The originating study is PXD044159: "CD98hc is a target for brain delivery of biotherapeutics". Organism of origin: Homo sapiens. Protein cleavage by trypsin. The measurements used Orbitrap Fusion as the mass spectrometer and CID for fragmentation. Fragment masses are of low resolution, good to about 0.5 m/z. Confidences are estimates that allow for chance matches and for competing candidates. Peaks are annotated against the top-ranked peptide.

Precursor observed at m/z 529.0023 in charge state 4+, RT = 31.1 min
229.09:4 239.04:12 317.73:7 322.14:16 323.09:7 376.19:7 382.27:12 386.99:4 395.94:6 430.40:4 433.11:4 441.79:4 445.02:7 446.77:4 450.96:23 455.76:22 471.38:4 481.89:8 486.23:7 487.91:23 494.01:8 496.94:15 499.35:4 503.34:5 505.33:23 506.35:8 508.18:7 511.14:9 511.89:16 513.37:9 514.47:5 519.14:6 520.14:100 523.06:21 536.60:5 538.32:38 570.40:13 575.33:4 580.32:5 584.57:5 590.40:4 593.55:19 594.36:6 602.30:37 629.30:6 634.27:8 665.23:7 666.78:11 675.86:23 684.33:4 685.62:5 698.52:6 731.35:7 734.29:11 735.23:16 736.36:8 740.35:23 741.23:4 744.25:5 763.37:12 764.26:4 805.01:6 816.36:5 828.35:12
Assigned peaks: 433.11 -> y(3), 430.40 -> y(7)^2+, 487.91 -> y(8)^2+, 538.32 -> y(9)^2+, 602.30 -> y(10)^2+, 675.86 -> y(11)^2+, 740.35 -> y(12)^2+, 494.01 -> y(12)^3+, 805.01 -> y(13)^2+, 505.33 -> b(2), 634.27 -> b(3), 763.37 -> b(4), 382.27 -> b(4)^2+, 455.76 -> b(5)^2+, 520.14 -> b(6)^2+, 570.40 -> y(4) or b(7)^2+, 506.35 -> b(2) isotope, 764.26 -> b(4) isotope
Leading candidate: K(tmt)FEEFQTDM(ox)AAHEER 0.95
PTMs: a TMT 6/10/11-plex tag on K1 and oxidation on M9
Elemental formula: C88[13C]4H138N23[15N]O31S
Calculated mass: 2111.9785 Da
Bonds covered: 8 of 14
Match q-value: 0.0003
Source protein: Spectrin alpha chain, non-erythrocytic 1 (SPTAN1, Q13813)
Residues: 190-204
Species: Homo sapiens
Order not fixed by the main ion series: K1-F2, M9-H12, E13-R15